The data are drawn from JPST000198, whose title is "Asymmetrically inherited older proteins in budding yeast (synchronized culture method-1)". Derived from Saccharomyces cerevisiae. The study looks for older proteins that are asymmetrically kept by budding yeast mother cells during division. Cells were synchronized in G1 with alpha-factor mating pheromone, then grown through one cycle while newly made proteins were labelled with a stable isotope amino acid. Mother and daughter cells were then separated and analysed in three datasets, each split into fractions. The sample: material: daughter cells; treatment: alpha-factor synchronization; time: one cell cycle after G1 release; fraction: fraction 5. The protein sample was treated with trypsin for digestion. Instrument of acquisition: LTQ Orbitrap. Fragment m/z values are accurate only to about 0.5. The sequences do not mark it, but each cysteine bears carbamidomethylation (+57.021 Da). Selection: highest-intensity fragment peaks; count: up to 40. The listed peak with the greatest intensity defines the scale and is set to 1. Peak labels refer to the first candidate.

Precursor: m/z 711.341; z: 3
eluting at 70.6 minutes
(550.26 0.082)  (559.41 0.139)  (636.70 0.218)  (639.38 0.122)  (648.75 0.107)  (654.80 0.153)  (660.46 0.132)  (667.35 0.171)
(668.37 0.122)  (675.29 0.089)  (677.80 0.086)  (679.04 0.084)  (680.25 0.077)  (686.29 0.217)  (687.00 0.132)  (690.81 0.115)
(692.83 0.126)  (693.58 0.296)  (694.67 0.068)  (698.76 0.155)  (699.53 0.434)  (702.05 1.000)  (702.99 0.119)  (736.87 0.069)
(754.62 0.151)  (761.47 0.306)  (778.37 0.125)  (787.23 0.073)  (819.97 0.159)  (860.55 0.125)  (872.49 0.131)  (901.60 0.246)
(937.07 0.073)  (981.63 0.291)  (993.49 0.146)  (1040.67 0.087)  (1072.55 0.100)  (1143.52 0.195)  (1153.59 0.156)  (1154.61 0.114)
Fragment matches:
y5 559.41
y6 660.46
y7 761.47
y8 860.55
y14^2 754.62
y15^2 819.97
y16^2 901.60
y17^2 981.63
b10 1143.52
b12^2 686.29
b13^2 736.87
b14^2 787.23
b17^2 937.07
b18^2 993.49
y13-H2O^2 702.05
b14-H2O^2 778.37
Putative peptide: VACYMSMDKGEVTTGEIIK
How sure: very strong, 99%
Also possible: none in contention
Mods: only the fixed ones; Molecular formula: C90H150N22O31S3; Share of listed intensity explained: 51%; Backbone bonds with an ion: 11 of 18; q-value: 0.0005; Protein match: 5-formyltetrahydrofolate cyclo-ligase (FAU1, P40099); Protein positions: 46-64; Neutral mass: 2131.001 Da